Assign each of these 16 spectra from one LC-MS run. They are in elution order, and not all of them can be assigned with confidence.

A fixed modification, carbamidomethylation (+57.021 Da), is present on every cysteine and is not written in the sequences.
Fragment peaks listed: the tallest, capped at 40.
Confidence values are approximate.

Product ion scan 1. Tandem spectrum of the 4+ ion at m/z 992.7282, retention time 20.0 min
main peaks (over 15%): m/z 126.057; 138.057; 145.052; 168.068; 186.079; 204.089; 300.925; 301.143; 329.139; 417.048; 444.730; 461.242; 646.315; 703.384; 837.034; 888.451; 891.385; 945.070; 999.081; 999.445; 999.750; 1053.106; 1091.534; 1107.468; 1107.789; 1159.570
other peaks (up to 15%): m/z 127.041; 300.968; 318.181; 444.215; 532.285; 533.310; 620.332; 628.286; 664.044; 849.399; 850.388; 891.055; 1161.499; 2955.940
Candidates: unassigned

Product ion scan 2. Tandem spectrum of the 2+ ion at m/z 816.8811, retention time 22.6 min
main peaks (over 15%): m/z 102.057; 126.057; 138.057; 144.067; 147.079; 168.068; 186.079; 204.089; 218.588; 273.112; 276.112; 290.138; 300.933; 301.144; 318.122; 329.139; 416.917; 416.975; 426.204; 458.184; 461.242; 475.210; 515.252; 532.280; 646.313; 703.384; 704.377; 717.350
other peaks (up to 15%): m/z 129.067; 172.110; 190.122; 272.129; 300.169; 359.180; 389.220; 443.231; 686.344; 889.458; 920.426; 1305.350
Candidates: unknown

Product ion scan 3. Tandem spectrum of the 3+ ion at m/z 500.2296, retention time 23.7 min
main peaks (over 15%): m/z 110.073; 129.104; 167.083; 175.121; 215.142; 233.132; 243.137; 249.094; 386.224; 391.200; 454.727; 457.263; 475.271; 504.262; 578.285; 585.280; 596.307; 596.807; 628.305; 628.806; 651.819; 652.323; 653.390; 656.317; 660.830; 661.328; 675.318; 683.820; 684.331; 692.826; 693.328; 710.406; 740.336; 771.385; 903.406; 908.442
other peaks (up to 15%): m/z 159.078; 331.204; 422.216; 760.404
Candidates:
* QMTEM[Oxidation]VNAEHHR: 0.45
* QM[Oxidation]TEMVNAEHHR: 0.15
Assigned peaks under the best match: 175.121: y_1; 578.285: y_4; 110.073: imm(H)

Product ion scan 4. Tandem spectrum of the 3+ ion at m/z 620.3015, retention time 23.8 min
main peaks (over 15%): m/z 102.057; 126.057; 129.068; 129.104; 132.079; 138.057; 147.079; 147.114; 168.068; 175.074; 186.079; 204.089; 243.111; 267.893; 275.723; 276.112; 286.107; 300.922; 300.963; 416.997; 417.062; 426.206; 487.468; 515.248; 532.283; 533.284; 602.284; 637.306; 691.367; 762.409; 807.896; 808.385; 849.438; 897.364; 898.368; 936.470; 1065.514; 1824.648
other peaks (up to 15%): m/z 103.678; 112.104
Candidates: no confident match

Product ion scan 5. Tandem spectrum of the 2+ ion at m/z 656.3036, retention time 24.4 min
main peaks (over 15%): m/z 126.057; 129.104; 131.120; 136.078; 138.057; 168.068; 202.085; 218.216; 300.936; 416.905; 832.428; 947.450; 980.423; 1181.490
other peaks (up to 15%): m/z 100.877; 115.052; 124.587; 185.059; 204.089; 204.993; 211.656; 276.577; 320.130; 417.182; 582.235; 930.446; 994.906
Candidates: unassigned

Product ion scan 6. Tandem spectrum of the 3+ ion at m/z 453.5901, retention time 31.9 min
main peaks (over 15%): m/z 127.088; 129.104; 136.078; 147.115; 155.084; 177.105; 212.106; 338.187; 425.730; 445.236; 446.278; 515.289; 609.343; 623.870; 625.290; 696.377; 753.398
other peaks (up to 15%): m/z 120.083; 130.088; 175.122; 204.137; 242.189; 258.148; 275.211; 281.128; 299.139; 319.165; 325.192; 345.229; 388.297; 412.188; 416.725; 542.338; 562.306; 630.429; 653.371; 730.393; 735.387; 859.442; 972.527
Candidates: unassigned

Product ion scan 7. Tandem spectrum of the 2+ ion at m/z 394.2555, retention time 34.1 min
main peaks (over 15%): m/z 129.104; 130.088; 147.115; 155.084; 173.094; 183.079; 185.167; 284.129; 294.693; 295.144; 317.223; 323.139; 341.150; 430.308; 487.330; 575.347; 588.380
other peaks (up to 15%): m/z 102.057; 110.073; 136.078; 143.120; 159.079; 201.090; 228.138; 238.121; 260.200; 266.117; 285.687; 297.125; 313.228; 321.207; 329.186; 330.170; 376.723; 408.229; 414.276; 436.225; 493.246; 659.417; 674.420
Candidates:
* LVTEVVK: 0.40
* LVELSVK: 0.15
Assigned peaks under the best match: 147.115: y_1; 575.347: y_5; 674.420: y_6; 130.088: y_1-NH3; 185.167: a_2

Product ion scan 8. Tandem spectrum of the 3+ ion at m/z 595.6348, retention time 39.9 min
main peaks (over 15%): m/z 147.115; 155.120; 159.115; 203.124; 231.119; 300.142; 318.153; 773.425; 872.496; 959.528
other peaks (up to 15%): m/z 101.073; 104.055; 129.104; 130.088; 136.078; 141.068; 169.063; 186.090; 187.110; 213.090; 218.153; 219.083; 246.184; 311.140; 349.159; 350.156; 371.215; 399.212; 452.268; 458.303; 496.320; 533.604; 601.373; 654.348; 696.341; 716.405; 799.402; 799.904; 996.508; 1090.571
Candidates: not identified

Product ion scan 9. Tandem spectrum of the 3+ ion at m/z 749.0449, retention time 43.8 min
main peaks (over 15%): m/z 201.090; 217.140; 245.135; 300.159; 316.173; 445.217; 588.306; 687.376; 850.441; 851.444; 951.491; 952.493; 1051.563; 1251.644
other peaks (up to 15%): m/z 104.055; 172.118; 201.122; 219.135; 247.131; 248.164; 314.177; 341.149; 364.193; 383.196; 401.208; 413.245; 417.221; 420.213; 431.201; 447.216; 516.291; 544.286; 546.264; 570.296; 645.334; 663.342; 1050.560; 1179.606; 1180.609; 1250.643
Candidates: unidentified

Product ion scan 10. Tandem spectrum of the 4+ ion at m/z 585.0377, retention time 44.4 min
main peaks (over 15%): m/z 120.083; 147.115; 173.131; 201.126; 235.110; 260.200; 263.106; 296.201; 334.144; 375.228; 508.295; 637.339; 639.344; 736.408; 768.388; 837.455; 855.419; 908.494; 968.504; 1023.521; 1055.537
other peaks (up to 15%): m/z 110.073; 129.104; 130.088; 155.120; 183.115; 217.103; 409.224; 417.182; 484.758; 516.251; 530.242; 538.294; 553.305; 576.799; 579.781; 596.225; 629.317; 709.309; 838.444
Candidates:
* QGIHPDYHQVVFM[Oxidation]DTTTGFK: 0.60
Assigned peaks: 147.115: y_1; 553.305: y_5; 130.088: y_1-NH3; 516.251: b_5-NH3; 530.242: b_9-NH3^2; 579.781: b_10-NH3^2; 110.073: imm(H); 120.083: imm(F)

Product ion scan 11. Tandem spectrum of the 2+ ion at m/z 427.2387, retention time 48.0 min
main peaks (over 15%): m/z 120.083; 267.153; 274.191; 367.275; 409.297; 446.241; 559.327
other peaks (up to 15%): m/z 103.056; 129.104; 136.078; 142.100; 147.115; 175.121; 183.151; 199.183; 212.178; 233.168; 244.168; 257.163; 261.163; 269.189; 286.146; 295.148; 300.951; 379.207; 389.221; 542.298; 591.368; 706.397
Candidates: no reliable match

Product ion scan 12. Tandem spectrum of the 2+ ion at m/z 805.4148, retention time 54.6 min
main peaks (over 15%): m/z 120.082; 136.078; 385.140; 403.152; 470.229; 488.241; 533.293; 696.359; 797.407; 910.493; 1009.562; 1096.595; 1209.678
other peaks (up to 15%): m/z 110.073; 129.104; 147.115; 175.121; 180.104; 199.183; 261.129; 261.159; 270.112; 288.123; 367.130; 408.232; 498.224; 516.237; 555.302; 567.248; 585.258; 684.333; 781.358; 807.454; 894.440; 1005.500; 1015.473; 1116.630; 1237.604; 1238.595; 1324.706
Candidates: not identified

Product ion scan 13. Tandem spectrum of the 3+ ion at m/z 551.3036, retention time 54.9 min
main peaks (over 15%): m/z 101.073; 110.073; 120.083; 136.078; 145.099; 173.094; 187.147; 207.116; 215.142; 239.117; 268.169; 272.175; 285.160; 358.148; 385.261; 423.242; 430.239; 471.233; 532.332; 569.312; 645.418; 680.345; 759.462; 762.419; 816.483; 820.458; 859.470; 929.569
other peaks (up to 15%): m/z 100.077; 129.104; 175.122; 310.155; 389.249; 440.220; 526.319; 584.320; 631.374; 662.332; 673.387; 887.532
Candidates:
* HTALEQLPMELIEK: 0.99
Intensity explained: 37%
Assigned peaks: 631.374: y_5; 762.419: y_6; 859.470: y_7; 430.239: y_7^2; 239.117: b_2; 310.155: b_3; 423.242: b_4; 680.345: b_6; 129.104: y_1-H2O; 662.332: b_6-H2O; 358.148: internal-PME; 471.233: internal-LPME; 584.320: internal-PMELI; 101.073: imm(Q); 110.073: imm(H)

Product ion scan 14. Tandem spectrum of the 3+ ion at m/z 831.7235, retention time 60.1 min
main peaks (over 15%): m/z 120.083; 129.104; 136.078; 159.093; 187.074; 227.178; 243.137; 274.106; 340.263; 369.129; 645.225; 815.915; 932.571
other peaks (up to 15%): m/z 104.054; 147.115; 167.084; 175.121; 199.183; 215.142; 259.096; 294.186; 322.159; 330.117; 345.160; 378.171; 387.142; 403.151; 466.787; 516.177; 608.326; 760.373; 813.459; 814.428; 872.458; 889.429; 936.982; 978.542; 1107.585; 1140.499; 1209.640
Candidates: unidentified

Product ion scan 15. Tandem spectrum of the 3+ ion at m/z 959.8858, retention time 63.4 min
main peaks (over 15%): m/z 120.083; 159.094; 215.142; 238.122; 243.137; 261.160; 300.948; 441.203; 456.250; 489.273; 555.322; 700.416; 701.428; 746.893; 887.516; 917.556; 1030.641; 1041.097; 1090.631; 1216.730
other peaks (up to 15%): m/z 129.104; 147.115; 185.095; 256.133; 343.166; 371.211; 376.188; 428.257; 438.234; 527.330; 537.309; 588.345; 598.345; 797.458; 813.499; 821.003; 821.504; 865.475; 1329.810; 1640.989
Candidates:
* IEPSASLVPVEDPTLLWINSGVATLKK: 0.90
Intensity explained: 64%
Assigned peaks: 147.115: y_1; 917.556: y_9; 1030.641: y_10; 1216.730: y_11; 1329.810: y_12; 1640.989: y_15; 821.003: y_15^2; 1041.097: y_19^2; 1090.631: y_20^2; 243.137: b_2; 797.458: b_8; 129.104: y_1-H2O; 215.142: a_2; 238.122: internal-PSA-H2O; 256.133: internal-PSA; 343.166: internal-PSAS; 441.203: internal-PVED; 456.250: internal-PSASL; 555.322: internal-PSASLV; 159.094: imm(W); 821.504: y_15^2 isotope

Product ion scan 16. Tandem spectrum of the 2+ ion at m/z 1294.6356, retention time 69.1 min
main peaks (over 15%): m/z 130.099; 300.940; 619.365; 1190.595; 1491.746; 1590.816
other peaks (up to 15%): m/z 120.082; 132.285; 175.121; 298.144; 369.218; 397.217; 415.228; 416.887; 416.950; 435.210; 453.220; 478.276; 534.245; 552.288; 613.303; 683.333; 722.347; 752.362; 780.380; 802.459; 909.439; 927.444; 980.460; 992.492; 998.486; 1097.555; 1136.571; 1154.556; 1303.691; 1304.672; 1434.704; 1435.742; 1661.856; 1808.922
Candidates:
* LDSVMSFFAVGMIPTGSNDPYALR: 0.90
Intensity explained: 71%
Assigned peaks: 175.121: y_1; 619.365: y_5; 992.492: y_9; 1190.595: y_11; 1303.691: y_12; 1491.746: y_14; 1590.816: y_15; 1661.856: y_16; 1808.922: y_17; 415.228: b_4; 927.444: b_8; 998.486: b_9; 1097.555: b_10; 298.144: b_3-H2O; 397.217: b_4-H2O; 980.460: b_9-H2O; 369.218: internal-IPTG; 453.220: internal-SFFA; 120.082: imm(F)

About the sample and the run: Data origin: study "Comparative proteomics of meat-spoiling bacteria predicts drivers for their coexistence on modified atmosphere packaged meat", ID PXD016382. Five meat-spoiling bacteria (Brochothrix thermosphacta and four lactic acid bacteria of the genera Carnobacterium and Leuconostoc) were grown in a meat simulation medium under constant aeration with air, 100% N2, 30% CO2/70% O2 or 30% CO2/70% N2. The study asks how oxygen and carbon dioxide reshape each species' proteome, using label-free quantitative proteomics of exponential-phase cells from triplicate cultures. Experimental condition: material: bacterial cells; medium: meat simulation medium; time: exponential growth phase. Digestion protease: trypsin. How were the spectra acquired? On Q Exactive HF-X, using HCD.